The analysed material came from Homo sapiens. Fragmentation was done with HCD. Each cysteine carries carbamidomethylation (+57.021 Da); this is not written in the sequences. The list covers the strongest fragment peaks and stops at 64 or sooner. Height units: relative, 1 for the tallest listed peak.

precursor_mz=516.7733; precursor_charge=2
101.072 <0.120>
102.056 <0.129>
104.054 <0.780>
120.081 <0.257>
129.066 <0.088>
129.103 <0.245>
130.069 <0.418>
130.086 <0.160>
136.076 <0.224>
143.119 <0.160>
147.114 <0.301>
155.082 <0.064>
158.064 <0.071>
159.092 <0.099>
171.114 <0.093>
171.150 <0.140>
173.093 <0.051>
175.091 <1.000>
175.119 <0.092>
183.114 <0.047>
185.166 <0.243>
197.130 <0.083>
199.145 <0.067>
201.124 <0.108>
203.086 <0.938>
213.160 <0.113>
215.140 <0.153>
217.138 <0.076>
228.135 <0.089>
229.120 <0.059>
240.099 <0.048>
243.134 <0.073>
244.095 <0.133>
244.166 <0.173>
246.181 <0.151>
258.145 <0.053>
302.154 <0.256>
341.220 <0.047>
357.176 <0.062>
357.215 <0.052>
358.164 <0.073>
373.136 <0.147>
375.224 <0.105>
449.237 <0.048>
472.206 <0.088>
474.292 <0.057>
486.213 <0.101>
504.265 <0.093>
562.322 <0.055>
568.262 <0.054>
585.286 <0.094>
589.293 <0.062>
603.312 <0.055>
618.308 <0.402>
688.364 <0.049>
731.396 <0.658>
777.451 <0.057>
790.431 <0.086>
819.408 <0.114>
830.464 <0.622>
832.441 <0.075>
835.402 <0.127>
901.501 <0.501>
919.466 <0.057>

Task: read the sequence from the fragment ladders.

From precursor m/z 516.7733 and charge 2+, the neutral mass comes to 1031.532 Da.

y series | from C-terminus | start H2O + H+ (19.018):
y1 147.114: +128.096 = K
y2 246.181: +99.067 = V
y3 375.224: +129.043 = tentatively E
y4 504.265: +129.041 = E
y5 618.308: +114.043 = N
y6 731.396: +113.088 = L/I
y7 830.464: +99.068 = V
y8 901.501: +71.037 = A
Step from the final y ion to the whole peptide (MH+): 131.04 = M

b fragments, read from the N-terminus, starting with one proton (1.007):
b2 203.086: +202.079 = a gap, perhaps A + M, or D + S, or T + T
b3 302.154: +99.068 = V

Reading, N- to C-terminus: MAVLNE<129.043>VK (unresolved stretches are given as masses). Mass does not tell L from I, so L stands for either.

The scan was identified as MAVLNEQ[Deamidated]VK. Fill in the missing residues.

The gap of 129.043 is Q[Deamidated], calculated 129.043.
Peptide mass: 1031.532 Da (calculated).

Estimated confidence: near certain, 98%
Assigned peaks: 175.091 a2 | 203.086 b2 | 104.054 Imm-M | 731.396 y6 | 830.464 y7 | 901.501 y8 | 618.308 y5 | 147.114 y1 | 302.154 b3 | 129.103 y1-H2O | 185.166 int(VL-CO) | 130.086 y1-NH3 | 143.119 int(AV-CO) | 246.181 y2 | 373.136 int(NEQ[Deamidated]) | 244.095 int(NE) | 102.056 Imm-E | 213.160 int(VL) | 201.124 int(Q[Deamidated]V-CO) | 375.224 y3 | 171.114 int(AV) | 504.265 y4 | 228.135 int(LN) | 472.206 int(NEQ[Deamidated]V) | 358.164 int(EQ[Deamidated]V) | 357.176 int(LNE) | 229.120 int(Q[Deamidated]V) | 357.215 y3-H2O